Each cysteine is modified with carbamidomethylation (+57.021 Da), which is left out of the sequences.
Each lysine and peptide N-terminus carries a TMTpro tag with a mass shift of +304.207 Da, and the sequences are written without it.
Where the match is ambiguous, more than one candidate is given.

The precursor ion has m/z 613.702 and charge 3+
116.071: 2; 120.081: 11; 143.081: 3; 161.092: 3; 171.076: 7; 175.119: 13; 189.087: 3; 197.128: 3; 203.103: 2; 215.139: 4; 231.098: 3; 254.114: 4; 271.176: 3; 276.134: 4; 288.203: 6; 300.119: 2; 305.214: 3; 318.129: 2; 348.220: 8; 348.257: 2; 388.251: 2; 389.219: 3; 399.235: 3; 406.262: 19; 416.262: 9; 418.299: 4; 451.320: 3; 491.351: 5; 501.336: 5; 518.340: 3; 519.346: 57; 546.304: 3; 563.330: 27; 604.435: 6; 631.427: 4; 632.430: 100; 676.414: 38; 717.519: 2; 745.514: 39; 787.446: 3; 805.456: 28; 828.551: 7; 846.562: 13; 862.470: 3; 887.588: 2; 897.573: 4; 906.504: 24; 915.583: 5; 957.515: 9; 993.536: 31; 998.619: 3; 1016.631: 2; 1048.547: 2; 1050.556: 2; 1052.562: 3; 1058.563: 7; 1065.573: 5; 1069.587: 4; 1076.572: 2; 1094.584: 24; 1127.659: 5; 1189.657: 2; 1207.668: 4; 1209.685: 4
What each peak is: {"175.12": "y1", "288.20": "y2", "416.26": "y3", "563.33": "y4", "676.41": "y5", "805.46": "y6", "906.50": "y7", "993.54": "y8", "1094.58": "y9", "1207.67": "y10", "406.26": "b1", "519.35": "b2", "632.43": "b3", "745.51": "b4", "846.56": "b5", "271.18": "y2-NH3", "399.24": "y3-NH3", "546.30": "y4-NH3", "787.45": "y6-H2O", "1076.57": "y9-H2O", "1189.66": "y10-H2O", "501.34": "b2-H2O", "828.55": "b5-H2O", "915.58": "b6-H2O", "1016.63": "b7-H2O", "491.35": "a2", "604.44": "a3", "717.52": "a4", "161.09": "int(TS-CO)", "171.08": "int(TS-H2O)", "189.09": "int(TS)", "197.13": "int(LT-H2O)", "203.10": "int(TE-CO)", "215.14": "int(LT)", "231.10": "int(TE)", "276.13": "int(FQ)", "300.12": "int(STE-H2O)", "318.13": "int(STE)", "389.22": "int(LFQ)", "120.08": "immonium F", "305.21": "whole tag"}
Interpretation: TILLTSTELFQLR, probability 99%
Mods: only the fixed ones
Chemical formula: C78[13C]7H144N18[15N]2O24
Monoisotopic mass: 1838.0838 Da
Protein match: Protein VAC14 homolog (Vac14, Q80W92)
Organism: Rattus norvegicus
Neutral mass: 1838.084 Da
Order not shown by the fragments: none

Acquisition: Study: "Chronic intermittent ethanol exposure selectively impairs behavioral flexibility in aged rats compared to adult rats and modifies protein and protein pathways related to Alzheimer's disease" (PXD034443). The sample was obtained from Rattus norvegicus. Conditions of this sample: material: hippocampus; time: aged (70 weeks old at start); tmt mix: ethanol gavage and water gavage rats; fraction: 20. Proteolysis was carried out with trypsin. Instrument: Q Exactive HF.